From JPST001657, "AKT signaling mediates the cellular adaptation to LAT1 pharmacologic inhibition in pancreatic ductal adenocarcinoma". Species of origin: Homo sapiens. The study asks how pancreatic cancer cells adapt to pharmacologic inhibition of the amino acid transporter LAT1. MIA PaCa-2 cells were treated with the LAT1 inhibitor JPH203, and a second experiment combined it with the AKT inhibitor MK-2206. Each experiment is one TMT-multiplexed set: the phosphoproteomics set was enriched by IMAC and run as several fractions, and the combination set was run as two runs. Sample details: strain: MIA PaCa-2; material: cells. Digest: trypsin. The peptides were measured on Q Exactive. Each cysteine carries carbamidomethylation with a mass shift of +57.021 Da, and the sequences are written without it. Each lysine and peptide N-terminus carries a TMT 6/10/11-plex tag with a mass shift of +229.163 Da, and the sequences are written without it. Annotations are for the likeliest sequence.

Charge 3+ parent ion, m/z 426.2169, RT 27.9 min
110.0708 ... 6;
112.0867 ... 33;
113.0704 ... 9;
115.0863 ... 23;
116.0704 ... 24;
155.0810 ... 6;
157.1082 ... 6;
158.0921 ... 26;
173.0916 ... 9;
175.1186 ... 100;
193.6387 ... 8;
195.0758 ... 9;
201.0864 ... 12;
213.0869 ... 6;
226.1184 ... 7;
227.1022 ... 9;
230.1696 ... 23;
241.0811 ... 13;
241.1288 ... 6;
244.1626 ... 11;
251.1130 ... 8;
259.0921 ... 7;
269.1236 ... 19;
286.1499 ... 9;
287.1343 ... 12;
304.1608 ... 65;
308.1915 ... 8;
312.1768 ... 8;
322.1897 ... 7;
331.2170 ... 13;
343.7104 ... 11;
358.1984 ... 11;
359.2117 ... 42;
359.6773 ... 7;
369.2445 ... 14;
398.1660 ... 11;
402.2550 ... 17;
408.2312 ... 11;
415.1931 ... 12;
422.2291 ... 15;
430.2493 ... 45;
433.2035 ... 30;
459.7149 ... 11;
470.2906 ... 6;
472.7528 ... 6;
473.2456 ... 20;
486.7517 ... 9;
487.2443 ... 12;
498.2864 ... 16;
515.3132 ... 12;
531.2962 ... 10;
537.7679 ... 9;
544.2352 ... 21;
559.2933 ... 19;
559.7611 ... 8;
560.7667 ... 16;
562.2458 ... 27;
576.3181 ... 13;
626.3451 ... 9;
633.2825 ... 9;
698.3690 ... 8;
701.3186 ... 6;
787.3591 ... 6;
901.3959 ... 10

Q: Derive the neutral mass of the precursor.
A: Mass (neutral) 1275.629 Da, computed as (m/z − 1.00728) × 3.

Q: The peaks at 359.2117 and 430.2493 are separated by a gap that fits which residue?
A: A difference of 71.0376 is observed; it matches alanine (A), residue mass 71.0371.

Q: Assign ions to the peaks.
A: 175.1186 is y_1 +R; 304.1608 is y_2 +E; 433.2035 is y_3 +E; 562.2458 is y_4 +E; 359.6773 is y_5^2 +R; 459.7149 is y_7^2 +AE; 359.2117 is b_1 +E; 430.2493 is b_2 +A; 559.2933 is b_3 +E; 358.1984 is b_4^2 +R; 487.2443 is b_6^2 +EE; 157.1082 is y_1-H2O; 158.0921 is y_1-NH3; 286.1499 is y_2-H2O; 287.1343 is y_2-NH3; 415.1931 is y_3-H2O; 544.2352 is y_4-H2O; 701.3186 is y_5-NH3; 901.3959 is y_7-NH3; 698.3690 is b_4-NH3; 331.2170 is a_1; 402.2550 is a_2; 531.2962 is a_3; 173.0916 is internal-AE-CO; 201.0864 is internal-AE; 241.0811 is internal-EE-H2O; 259.0921 is internal-EE; 112.0867 is immonium R-NH3; 230.1696 is whole tag

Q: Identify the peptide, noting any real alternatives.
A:
1) EAEREEER	confident

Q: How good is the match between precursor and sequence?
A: The theoretical m/z is 426.2159, which gives an error of +2.4 ppm.